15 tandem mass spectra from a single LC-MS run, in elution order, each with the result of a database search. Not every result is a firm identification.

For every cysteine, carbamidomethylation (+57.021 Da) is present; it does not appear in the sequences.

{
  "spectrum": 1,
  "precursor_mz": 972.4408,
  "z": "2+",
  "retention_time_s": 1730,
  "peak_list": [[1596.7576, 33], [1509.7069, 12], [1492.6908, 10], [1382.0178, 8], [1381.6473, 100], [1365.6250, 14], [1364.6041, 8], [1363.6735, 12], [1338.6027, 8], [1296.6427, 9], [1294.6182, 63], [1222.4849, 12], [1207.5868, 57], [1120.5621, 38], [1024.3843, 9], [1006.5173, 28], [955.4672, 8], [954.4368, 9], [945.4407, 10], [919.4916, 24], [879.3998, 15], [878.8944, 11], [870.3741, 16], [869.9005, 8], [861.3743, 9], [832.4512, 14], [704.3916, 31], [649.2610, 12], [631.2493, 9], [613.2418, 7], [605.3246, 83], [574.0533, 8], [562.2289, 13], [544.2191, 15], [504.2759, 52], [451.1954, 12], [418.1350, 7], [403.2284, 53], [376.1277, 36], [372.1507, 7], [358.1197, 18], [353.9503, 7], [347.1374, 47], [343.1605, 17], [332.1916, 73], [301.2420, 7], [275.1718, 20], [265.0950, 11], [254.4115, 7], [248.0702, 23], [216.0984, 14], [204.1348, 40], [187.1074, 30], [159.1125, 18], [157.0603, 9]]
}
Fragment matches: y2+ at 204.13, y3+ at 275.17, y4+ at 332.19, y5+ at 403.23, y6+ at 504.28, y7+ at 605.32, y8+ at 704.39, y9+ at 832.45, y10+ at 919.49, y11+ at 1006.52, y12+ at 1120.56, y13+ at 1207.59, y14+ at 1294.62, y15+ at 1381.65, y16+ at 1509.71, y17+ at 1596.76, y18++ at 878.89, b2+ at 187.11, b3+ at 347.14, b5+ at 562.23, b6+ at 649.26, b10+ at 1024.38, y16-NH3+ at 1492.69, y18-NH3++ at 870.37, b5-H2O+ at 544.22, b6-H2O+ at 631.25, a2+ at 159.11, internal SQ at 216.10, internal CS at 248.07, internal CSQ-H2O at 358.12, internal CSQ at 376.13, y18++ 13C at 879.40
Top candidate: SVCSQSSSNSSQVTTAGAGK isolated at M+1 [very strong, 99%]
Share of listed intensity explained: 83%

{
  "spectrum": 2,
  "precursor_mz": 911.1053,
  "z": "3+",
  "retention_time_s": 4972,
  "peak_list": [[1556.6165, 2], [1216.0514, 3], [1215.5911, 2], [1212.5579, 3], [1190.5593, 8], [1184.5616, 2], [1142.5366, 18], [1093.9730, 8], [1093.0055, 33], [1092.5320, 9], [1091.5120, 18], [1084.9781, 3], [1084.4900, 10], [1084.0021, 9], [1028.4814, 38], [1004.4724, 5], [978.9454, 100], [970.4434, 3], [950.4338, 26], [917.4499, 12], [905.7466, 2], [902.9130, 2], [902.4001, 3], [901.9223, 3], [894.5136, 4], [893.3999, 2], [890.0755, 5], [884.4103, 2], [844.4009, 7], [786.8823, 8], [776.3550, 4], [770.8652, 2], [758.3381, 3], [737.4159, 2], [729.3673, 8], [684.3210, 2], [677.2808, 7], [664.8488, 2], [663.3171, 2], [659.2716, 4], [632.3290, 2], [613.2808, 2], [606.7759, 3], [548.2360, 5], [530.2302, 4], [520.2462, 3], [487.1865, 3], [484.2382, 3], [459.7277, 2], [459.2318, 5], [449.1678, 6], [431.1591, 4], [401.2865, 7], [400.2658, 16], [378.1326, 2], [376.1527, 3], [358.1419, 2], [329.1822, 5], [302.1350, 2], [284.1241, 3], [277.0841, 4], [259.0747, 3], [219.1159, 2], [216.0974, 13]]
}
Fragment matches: y5+ at 632.33, y8+ at 917.45, y8++ at 459.23, y9+ at 1004.47, y10+ at 1091.51, b2+ at 216.10, b3+ at 329.18
Top candidate: SQLPTLEQDGGTQNAVSSPGMSQELR isolated at M+1 [weak, 60%] / none of these [weak, 40%]

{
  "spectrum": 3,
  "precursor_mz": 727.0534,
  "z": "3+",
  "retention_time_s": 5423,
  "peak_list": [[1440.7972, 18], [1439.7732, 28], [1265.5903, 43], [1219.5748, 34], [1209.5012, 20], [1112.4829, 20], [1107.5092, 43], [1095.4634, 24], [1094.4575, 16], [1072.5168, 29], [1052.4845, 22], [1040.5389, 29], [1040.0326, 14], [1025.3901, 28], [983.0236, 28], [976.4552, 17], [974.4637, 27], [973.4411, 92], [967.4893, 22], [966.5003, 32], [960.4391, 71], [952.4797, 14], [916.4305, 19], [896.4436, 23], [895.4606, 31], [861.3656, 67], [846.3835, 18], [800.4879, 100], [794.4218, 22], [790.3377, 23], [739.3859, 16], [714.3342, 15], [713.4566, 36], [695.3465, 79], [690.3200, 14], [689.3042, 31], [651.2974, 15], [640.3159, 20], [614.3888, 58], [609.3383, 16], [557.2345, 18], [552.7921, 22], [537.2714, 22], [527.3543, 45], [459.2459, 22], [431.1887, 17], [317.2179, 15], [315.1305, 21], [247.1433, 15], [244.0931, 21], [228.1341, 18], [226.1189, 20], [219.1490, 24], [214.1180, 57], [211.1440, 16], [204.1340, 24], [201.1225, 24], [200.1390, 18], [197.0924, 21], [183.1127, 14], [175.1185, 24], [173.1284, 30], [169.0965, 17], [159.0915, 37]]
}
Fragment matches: y2+ at 204.13, y3+ at 317.22, y5+ at 527.35, y6+ at 614.39, y7+ at 713.46, y8+ at 800.49, y14+ at 1439.77, y18++ at 983.02, b2+ at 214.12, b6+ at 739.39, b11+ at 1265.59, b2-NH3+ at 197.09
Top candidate: VNFQIHPEGENISVSPLIGK isolated at M+1 [very strong, 99%]
Share of listed intensity explained: 26%

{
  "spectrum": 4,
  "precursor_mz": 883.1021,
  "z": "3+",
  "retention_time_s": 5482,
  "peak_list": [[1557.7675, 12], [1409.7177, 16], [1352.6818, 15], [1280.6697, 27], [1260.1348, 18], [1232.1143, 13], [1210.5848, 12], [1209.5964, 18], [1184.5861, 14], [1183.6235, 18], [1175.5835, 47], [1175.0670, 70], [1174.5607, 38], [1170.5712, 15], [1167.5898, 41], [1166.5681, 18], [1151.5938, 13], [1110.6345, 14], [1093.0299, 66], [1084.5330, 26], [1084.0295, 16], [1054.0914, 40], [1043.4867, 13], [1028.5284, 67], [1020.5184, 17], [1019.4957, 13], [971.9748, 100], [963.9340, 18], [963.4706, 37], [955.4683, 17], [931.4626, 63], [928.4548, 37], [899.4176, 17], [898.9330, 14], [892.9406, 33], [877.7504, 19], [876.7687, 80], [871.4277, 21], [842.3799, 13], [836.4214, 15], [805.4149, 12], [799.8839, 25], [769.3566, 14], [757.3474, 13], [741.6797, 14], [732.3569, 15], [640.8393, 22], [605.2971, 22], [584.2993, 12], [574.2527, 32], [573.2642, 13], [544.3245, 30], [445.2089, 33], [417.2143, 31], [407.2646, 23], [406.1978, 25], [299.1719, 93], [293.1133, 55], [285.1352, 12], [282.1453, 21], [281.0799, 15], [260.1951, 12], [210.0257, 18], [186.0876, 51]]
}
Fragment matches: y2+ at 260.20, y3+ at 407.26, y4+ at 544.32, y8+ at 931.46, y10+ at 1167.59, y10++ at 584.30, y11+ at 1280.67, y11++ at 640.84, y12+ at 1409.72, y15++ at 892.94, y16++ at 928.45, y17++ at 971.97, y18++ at 1028.53, y19++ at 1093.03, y20++ at 1174.56, b2+ at 186.09, b3+ at 299.17, y17-NH3++ at 963.47, y19-H2O++ at 1084.03, y19-NH3++ at 1084.53, b3-NH3+ at 282.15, b4-NH3+ at 445.21, b5-H2O+ at 573.26, b5-NH3+ at 574.25, b14-H2O++ at 799.88, b19-NH3++ at 1043.49, parent-H2O+++ at 876.77, internal HF at 285.14, internal YE at 293.11, internal LYE at 406.20, y20++ 13C at 1175.07
Top candidate: QGLYELSANNFELHVSQGDHFIK isolated at M+1 [very strong, 99%]
Share of listed intensity explained: 67%

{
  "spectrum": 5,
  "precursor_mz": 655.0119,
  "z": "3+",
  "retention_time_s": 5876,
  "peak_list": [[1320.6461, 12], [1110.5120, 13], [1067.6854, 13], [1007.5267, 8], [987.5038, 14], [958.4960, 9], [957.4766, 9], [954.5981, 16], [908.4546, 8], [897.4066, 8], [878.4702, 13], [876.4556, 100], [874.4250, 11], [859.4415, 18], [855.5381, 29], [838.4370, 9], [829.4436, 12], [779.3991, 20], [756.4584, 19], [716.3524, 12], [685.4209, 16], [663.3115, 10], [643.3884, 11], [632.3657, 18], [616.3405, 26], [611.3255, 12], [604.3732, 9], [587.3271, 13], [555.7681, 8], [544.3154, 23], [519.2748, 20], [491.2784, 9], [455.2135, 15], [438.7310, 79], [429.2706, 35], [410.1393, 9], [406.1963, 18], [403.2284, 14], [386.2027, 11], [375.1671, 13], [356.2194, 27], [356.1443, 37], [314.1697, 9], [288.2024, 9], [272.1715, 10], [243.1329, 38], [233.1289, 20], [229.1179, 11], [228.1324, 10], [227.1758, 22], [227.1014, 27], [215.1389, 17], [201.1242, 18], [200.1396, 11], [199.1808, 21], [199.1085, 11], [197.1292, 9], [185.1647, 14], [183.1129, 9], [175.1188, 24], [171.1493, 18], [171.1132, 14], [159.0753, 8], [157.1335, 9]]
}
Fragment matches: y3+ at 403.23, y5+ at 616.34, y6+ at 779.40, y7+ at 876.46, y7++ at 438.73, b2+ at 227.18, b3+ at 356.22, b4+ at 519.27, b5+ at 632.37, b8+ at 987.50, y3-NH3+ at 386.20, y7-NH3+ at 859.44, y8-NH3+ at 958.50, a2+ at 199.18, a5+ at 604.37, internal PEE at 356.14, internal PYN at 375.17, internal LEY at 406.20, internal PEEV at 455.21
Top candidate: LLEYLPEEVPYNVQQK isolated at M+1 [very strong, 99%]
Share of listed intensity explained: 44%

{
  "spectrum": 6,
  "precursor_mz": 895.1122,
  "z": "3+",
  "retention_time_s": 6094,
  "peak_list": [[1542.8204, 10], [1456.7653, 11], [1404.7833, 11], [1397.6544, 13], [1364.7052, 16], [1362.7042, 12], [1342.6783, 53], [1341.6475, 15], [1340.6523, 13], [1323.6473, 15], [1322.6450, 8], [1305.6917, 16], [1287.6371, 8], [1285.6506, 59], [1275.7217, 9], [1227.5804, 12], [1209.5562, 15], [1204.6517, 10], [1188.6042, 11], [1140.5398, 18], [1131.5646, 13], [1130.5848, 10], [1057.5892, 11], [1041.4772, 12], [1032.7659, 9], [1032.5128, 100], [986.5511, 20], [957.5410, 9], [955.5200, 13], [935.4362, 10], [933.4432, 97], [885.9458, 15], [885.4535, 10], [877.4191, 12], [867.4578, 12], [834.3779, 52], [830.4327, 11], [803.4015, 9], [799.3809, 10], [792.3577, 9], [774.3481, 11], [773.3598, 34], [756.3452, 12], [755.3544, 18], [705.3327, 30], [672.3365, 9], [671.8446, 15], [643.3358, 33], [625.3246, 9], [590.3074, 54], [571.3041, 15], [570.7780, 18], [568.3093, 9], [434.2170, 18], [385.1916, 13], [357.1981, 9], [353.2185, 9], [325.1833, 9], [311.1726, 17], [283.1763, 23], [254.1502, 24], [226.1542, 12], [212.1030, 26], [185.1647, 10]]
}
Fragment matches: y3+ at 434.22, y5+ at 590.31, y6+ at 705.33, y7+ at 834.38, y8+ at 933.44, y9+ at 1032.51, y11+ at 1188.60, y12+ at 1285.65, y12++ at 643.34, y13+ at 1342.68, y13++ at 671.84, b7+ at 773.36, b10+ at 1041.48, b11+ at 1140.54, b12+ at 1227.58, b13+ at 1340.65, b7-H2O+ at 755.35, b12-H2O+ at 1209.56, b13-H2O+ at 1322.65, b13-NH3+ at 1323.65, internal PN at 212.10, internal PGV at 254.15, internal PNV at 311.17, internal PGVV at 353.22, internal PNVSLG at 568.31, b13+ 13C at 1341.65
Top candidate: IGQNCSIGPNVSLGPGVVVEDGVCVR isolated at M+1 [very strong, 99%]
Share of listed intensity explained: 63%

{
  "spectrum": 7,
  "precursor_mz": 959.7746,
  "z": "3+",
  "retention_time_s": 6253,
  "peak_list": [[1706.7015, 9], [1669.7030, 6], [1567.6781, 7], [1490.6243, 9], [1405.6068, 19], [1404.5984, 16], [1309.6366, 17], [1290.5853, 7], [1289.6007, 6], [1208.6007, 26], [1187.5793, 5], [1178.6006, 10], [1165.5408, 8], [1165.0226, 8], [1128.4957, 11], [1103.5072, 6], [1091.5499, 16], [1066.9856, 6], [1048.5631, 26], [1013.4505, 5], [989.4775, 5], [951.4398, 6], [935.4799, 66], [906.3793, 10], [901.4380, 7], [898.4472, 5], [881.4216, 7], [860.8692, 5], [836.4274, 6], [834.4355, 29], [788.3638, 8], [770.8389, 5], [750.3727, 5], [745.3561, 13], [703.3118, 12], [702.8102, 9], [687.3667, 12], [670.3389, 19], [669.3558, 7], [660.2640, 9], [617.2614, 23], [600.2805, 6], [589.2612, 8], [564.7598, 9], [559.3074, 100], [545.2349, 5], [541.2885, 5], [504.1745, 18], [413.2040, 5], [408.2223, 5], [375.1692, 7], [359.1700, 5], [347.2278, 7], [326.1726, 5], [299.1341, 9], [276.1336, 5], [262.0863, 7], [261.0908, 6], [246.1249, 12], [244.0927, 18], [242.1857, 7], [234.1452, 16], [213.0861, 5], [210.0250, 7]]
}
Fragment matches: y2+ at 234.15, y3+ at 347.23, y5+ at 559.31, y6+ at 687.37, y7+ at 834.44, y8+ at 935.48, y9+ at 1048.56, y10+ at 1208.60, y11+ at 1309.64, b3+ at 244.09, b5+ at 504.17, b6+ at 617.26, b7+ at 745.36, b9+ at 989.48, b10+ at 1103.51, b12+ at 1289.60, b13+ at 1404.60, b13++ at 702.81, b14+ at 1567.68, y5-H2O+ at 541.29, y6-H2O+ at 669.36, y6-NH3+ at 670.34, b16-NH3++ at 906.38, a6+ at 589.26, internal PD at 213.09, internal LK at 242.19, internal ME at 261.09, internal TC at 262.09, internal FQ at 276.13, internal PDL at 326.17, internal PFN at 359.17, internal TCI at 375.17, internal PDLS at 413.20, internal PFNGE at 545.23, internal PFNGED at 660.26, b13++ 13C at 703.31, b13+ 13C at 1405.61
Top candidate: AGDMELKPFNGEDYTCITFQPDLSK isolated at M+1 [moderate, 80%] / AGDMELKPFN[+0.9840]GEDYTCITFQPDLSK [very weak, 5%] / none of these [very weak, 15%]
Either deamidation, or the instrument picked a heavier isotope.

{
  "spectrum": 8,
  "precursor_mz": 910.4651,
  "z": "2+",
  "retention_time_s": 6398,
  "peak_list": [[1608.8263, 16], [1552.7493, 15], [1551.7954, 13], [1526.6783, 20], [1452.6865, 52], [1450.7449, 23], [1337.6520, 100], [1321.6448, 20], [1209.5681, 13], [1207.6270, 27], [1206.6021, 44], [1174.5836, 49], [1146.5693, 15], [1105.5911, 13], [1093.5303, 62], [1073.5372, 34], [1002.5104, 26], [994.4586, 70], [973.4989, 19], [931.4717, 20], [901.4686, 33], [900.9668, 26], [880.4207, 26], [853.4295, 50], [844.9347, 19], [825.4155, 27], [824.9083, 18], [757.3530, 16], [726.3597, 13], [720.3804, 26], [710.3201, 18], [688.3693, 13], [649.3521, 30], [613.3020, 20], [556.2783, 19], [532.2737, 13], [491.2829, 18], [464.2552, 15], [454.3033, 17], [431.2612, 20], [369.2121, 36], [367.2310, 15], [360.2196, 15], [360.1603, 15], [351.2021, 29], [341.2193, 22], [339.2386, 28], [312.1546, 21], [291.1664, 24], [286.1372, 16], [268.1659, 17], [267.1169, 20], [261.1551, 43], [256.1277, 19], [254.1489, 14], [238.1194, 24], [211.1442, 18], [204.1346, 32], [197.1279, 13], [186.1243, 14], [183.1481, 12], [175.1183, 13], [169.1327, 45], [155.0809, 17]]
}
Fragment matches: y2+ at 204.13, y3+ at 291.17, y5+ at 491.28, y7+ at 649.35, y9+ at 880.42, y10+ at 994.46, y11+ at 1093.53, y13+ at 1337.65, y14+ at 1452.69, y16++ at 824.91, b3+ at 268.17, b4+ at 367.23, b6+ at 613.30, y2-H2O+ at 186.12, b5-H2O+ at 464.26, b12-H2O+ at 1209.57, a4+ at 339.24, internal GP at 155.08, internal PV-CO at 169.13, internal PV at 197.13, internal GPV at 254.15, internal PVD at 312.15, internal DML at 360.16, internal PVDML at 556.28, y16++ 13C at 825.42
Top candidate: LGPVDMLVNCAGTSLSGK isolated at M+1 [strong, 90%]
Share of listed intensity explained: 45%

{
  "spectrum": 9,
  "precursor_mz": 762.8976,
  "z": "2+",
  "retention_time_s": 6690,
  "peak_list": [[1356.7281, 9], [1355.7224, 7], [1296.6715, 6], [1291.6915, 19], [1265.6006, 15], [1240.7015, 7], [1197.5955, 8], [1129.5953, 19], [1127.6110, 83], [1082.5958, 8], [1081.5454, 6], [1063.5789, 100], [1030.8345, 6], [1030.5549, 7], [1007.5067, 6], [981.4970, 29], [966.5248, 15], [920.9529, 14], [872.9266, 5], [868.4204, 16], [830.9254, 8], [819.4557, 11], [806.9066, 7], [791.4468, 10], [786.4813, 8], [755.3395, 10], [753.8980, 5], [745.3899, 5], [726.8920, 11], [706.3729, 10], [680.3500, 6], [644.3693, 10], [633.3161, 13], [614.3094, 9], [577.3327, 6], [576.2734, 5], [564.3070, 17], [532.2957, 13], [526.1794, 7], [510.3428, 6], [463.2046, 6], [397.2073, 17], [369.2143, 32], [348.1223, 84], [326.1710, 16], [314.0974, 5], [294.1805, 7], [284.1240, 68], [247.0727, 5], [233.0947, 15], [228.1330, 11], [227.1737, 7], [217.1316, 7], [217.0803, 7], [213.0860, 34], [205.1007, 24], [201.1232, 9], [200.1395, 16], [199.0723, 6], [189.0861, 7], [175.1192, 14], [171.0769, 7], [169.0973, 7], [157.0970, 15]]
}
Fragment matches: y1+ at 175.12, y5+ at 577.33, y6+ at 706.37, y7+ at 819.46, y8+ at 966.52, y9+ at 1063.58, y9++ at 532.30, y11+ at 1291.69, b2+ at 233.09, b3+ at 348.12, a2+ at 205.10, internal DLP at 326.17
Top candidate: TMDLPFLETSTLR isolated at M+1 [strong, 90%]
Share of listed intensity explained: 33%

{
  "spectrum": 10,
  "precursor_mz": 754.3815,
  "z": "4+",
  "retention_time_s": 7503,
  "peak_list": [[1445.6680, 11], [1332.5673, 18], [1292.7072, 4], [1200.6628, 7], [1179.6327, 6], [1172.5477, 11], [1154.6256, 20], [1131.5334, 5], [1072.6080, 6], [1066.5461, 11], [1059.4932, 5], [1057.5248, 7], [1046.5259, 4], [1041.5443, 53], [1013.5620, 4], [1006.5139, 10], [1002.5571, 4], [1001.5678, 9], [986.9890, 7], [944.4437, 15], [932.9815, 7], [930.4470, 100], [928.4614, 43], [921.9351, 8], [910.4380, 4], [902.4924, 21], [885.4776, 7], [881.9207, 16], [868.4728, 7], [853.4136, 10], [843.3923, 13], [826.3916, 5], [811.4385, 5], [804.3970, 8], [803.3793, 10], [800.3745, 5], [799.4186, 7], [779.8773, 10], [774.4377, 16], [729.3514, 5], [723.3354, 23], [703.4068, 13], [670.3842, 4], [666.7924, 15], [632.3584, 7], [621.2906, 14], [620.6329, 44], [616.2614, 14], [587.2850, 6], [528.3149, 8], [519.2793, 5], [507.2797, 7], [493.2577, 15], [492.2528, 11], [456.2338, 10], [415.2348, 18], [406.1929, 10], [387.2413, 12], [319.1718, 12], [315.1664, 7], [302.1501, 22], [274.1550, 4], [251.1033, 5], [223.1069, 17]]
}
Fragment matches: y3+ at 319.17, y4+ at 456.23, y5+ at 616.26, y6+ at 729.35, y7+ at 843.39, y8+ at 944.44, y9+ at 1057.52, y10+ at 1172.55, y11+ at 1332.57, y11++ at 666.79, y12+ at 1445.67, y12++ at 723.34, y13++ at 779.88, y14++ at 853.41, y15++ at 881.92, y16++ at 930.45, y16+++ at 620.63, y17++ at 986.99, b6+ at 670.38, b7+ at 799.42, b8+ at 928.46, b9+ at 1041.54, b10+ at 1154.63, y16-NH3++ at 921.94, internal PGF at 302.15, internal LPGF at 415.23, internal PGFIL at 528.31
Top candidate: LKGIEEEEILPGFILCDLTNLCHSGR isolated at M+1 [very strong, 99%]
Share of listed intensity explained: 63%

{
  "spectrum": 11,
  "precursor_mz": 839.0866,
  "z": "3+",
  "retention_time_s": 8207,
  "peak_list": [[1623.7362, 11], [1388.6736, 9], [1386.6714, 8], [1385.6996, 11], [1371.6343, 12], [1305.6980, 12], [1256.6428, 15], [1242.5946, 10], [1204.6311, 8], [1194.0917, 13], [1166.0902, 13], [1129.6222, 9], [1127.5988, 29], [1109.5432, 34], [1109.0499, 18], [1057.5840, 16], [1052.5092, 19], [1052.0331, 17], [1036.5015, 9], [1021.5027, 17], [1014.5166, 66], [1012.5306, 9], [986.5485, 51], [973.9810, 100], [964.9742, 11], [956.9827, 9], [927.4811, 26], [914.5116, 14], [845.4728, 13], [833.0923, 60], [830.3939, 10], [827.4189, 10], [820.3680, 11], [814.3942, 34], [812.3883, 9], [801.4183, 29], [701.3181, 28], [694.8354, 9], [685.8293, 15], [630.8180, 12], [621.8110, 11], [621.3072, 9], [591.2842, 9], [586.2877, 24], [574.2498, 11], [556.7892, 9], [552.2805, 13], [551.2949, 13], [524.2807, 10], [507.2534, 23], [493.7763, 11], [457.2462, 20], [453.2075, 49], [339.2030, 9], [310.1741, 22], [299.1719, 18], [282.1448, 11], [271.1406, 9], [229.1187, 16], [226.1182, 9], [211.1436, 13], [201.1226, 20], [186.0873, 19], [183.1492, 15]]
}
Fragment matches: y2+ at 310.17, y3+ at 457.25, y4+ at 586.29, y5+ at 701.32, y6+ at 814.39, y7+ at 927.48, y8+ at 1014.52, y9+ at 1127.60, y10+ at 1256.64, y11+ at 1385.70, y13+ at 1623.74, y13++ at 812.39, y16++ at 973.98, y18++ at 1052.03, y19++ at 1109.05, y21++ at 1194.09, b2+ at 186.09, b3+ at 299.17, b13+ at 1388.67, y16-H2O++ at 964.97, b3-NH3+ at 282.14, b5-NH3+ at 453.21, b6-H2O+ at 551.29, b6-NH3+ at 552.28, b12-NH3+ at 1242.59, b13-NH3+ at 1371.63, parent-H2O+++ at 833.09, internal PI-CO at 183.15, internal LS at 201.12, internal PI at 211.14, internal LD at 229.12, internal NGV at 271.14, y19++ 13C at 1109.54
Top candidate: QGLNGVPILSEEELSLLDEFYK and a sodium ion in place of a proton (+21.982 Da), position not fixed by the fragments [strong, 90%]

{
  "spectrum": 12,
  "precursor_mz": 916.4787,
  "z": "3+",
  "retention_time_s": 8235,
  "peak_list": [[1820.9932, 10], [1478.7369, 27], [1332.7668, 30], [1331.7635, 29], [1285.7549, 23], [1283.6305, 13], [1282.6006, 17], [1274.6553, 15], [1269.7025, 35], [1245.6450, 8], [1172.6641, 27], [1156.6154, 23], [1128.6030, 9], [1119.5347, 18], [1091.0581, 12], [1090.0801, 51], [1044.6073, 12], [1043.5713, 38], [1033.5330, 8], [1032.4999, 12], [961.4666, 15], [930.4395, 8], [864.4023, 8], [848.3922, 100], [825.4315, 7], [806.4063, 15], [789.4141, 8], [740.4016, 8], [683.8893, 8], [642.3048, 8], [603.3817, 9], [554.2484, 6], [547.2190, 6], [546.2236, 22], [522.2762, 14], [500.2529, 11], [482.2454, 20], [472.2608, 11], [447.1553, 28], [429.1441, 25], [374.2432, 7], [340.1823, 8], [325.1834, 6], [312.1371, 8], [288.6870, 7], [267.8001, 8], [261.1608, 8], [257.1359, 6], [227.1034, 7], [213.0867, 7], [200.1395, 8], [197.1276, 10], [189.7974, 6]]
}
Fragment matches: y7+ at 848.39, y8+ at 961.47, y9+ at 1032.50, y10+ at 1119.53, y11+ at 1282.60, y13+ at 1478.74, y19++ at 1090.08, y22++ at 1245.65, b9+ at 930.44, b11+ at 1156.62, b12+ at 1269.70
Top candidate: SLGPDVPELIILPVYSALPSEMQTR plus a sodium ion in place of a proton (+21.982 Da), site not determined [weak, 40%] / none of these [weak, 60%]

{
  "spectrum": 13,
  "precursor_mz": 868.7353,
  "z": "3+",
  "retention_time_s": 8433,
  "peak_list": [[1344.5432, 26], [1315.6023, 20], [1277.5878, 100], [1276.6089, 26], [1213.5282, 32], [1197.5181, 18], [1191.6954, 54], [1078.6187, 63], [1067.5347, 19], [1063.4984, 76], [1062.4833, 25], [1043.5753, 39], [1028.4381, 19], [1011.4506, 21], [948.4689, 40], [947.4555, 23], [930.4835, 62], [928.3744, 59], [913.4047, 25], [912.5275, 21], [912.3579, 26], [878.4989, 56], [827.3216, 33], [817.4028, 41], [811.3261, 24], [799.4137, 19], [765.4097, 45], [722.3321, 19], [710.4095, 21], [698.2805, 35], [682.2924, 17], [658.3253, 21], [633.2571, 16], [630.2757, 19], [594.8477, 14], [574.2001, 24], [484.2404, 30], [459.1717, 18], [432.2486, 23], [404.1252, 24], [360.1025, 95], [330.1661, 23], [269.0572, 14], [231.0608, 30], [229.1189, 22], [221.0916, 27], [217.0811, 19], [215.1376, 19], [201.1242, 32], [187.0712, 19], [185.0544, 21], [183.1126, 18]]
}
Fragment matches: y6+ at 698.28, y7+ at 827.32, y8+ at 928.37, y12+ at 1344.54, b2+ at 221.09, b8+ at 817.40, b9+ at 930.48, b10+ at 1043.58, internal LSE at 330.17, internal PDSLA at 484.24
Top candidate: YGLPDSLAILSEMGEVTEGMM[+15.9949]DTK isolated at M+1 [weak, 50%] / YGLPDSLAILSEMGEVTEGM[+15.9949]MDTK isolated at M+1 [very weak, 35%] / YGLPDSLAILSEM[+15.9949]GEVTEGMMDTK isolated at M+1 [very weak, 5%]
Localization is not certain.

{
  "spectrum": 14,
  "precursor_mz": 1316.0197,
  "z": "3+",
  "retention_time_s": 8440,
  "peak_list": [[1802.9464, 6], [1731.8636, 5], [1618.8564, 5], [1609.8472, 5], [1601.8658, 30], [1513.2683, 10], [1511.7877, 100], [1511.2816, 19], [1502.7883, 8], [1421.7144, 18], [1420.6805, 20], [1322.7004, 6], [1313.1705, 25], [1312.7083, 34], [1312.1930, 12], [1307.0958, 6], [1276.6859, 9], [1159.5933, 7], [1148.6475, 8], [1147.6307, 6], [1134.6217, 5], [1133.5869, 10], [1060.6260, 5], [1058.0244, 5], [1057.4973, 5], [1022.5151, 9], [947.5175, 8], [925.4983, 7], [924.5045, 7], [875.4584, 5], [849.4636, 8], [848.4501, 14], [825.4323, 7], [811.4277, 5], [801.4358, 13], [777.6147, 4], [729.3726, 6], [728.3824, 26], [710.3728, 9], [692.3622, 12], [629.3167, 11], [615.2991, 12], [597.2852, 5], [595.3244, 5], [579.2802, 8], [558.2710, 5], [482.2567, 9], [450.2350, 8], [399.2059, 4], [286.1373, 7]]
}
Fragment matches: y4+ at 450.24, y5+ at 579.28, y6+ at 692.36, y8+ at 848.45, y9+ at 947.52, y10+ at 1060.63, y11+ at 1147.63, y15+ at 1601.87, y15++ at 801.44, y25++ at 1312.19, y29++ at 1511.28, b3+ at 286.14, b6+ at 615.30, b7+ at 728.38, b8+ at 825.43, b9+ at 924.50, b13+ at 1322.70, y29-NH3++ at 1502.79, b6-H2O+ at 597.29, b7-H2O+ at 710.37, internal PVPPGF at 595.32, y29++ 13C at 1511.79
Top candidate: AVDVTELPVPPGFPPIQGLESAEPTQQSLVGVLETAMK isolated at M+1 [strong, 90%]
Share of listed intensity explained: 56%

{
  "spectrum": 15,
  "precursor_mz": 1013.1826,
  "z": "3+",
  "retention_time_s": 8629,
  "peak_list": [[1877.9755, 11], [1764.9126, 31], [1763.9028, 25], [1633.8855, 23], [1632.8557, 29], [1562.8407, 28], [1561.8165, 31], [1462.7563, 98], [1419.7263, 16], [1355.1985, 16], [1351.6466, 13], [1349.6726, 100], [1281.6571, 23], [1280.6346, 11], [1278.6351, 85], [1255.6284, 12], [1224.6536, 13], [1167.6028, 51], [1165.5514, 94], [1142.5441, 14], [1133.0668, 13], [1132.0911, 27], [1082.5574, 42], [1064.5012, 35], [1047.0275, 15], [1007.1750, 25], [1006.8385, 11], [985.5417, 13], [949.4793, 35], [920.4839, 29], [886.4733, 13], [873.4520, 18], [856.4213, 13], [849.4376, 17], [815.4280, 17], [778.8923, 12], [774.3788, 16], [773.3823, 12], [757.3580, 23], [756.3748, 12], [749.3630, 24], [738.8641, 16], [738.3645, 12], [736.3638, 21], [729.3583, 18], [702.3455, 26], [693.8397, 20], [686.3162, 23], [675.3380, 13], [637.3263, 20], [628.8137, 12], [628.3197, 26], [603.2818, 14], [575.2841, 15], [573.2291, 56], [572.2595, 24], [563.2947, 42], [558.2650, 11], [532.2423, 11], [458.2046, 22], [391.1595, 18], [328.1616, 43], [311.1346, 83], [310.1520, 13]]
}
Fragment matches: y4+ at 563.29, y6+ at 749.36, y8+ at 949.48, y9+ at 1064.50, y10+ at 1165.55, y11+ at 1278.64, y12+ at 1349.67, y12++ at 675.34, y13+ at 1462.76, y14+ at 1561.82, y15+ at 1632.86, y16+ at 1763.90, y19++ at 1047.03, y20++ at 1082.56, y21++ at 1132.09, y22++ at 1167.60, y24++ at 1281.66, y25++ at 1355.20, b3+ at 328.16, b7+ at 774.38, b8+ at 873.45, b3-H2O+ at 310.15, b3-NH3+ at 311.13, b4-NH3+ at 458.20, b5-NH3+ at 573.23, b6-NH3+ at 686.32, b7-H2O+ at 756.37, b7-NH3+ at 757.36, b8-NH3+ at 856.42, b11-H2O+ at 1142.54, b12-H2O+ at 1255.63, parent-H2O+++ at 1006.84, parent-NH3+++ at 1007.18, internal QFD at 391.16, y16+ 13C at 1764.91
Top candidate: QAQFDIAVASEIMAVLALTDSLADMKER isolated at M+1 [very strong, 99%]
Share of listed intensity explained: 71%

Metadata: The sample was taken from Cricetulus griseus. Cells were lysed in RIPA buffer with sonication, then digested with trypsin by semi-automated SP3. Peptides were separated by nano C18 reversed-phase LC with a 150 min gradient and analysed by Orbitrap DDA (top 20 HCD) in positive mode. The digesting enzyme was trypsin. Fragmentation was carried out by HCD, with Orbitrap Eclipse as the instrument.